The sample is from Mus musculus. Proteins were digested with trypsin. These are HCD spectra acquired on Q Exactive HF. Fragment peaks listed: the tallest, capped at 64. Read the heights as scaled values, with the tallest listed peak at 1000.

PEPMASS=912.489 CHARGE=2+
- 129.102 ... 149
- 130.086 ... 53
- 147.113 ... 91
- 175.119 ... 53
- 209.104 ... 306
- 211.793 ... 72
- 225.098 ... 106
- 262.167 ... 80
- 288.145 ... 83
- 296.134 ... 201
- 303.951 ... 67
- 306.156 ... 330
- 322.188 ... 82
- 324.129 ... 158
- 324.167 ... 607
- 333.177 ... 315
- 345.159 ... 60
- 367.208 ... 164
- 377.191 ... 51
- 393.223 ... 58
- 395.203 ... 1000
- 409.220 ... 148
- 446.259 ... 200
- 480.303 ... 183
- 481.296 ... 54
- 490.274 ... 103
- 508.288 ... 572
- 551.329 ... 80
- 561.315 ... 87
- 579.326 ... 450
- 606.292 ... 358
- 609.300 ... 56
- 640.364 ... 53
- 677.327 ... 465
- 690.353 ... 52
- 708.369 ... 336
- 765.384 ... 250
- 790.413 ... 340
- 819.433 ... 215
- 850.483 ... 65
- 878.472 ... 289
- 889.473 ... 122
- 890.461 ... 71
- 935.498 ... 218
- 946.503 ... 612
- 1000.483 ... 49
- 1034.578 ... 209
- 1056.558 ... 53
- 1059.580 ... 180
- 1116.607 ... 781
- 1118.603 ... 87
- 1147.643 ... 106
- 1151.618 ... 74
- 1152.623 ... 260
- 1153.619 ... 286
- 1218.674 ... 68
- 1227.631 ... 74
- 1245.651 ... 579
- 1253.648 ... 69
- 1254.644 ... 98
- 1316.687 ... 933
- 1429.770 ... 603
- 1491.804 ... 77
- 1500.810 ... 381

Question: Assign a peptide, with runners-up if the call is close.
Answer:
1. VSHALAEGLGVIAC[+57.0215]IGEK (prob. 99%)

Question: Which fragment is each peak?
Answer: 147.113 (y1) | 333.177 (y3) | 446.259 (y4) | 606.292 (y5) | 677.327 (y6) | 790.413 (y7) | 889.473 (y8) | 946.503 (y9) | 1059.580 (y10) | 1116.607 (y11) | 1245.651 (y12) | 1316.687 (y13) | 1429.770 (y14) | 1500.810 (y15) | 819.433 (y16++) | 324.167 (b3) | 395.203 (b4) | 508.288 (b5) | 579.326 (b6) | 708.369 (b7) | 765.384 (b8) | 878.472 (b9) | 935.498 (b10) | 1147.643 (b12) | 1218.674 (b13) | 1491.804 (b15) | 129.102 (y1-H2O) | 130.086 (y1-NH3) | 1227.631 (y12-H2O) | 306.156 (b3-H2O) | 377.191 (b4-H2O) | 490.274 (b5-H2O) | 561.315 (b6-H2O) | 690.353 (b7-H2O) | 367.208 (a4) | 551.329 (a6) | 850.483 (a9) | 209.104 (HA internal) | 225.098 (SH internal) | 296.134 (SHA internal) | 322.188 (HAL internal) | 345.159 (IAC[+57.0215] internal) | 393.223 (HALA internal) | 409.220 (SHAL internal)

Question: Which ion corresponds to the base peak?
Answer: The peak at m/z 395.203 comes from b4, that is, the first 4 residues (VSHA), charge 1+.

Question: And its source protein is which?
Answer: Triosephosphate isomerase (Tpi1, P17751), residues 114 to 131.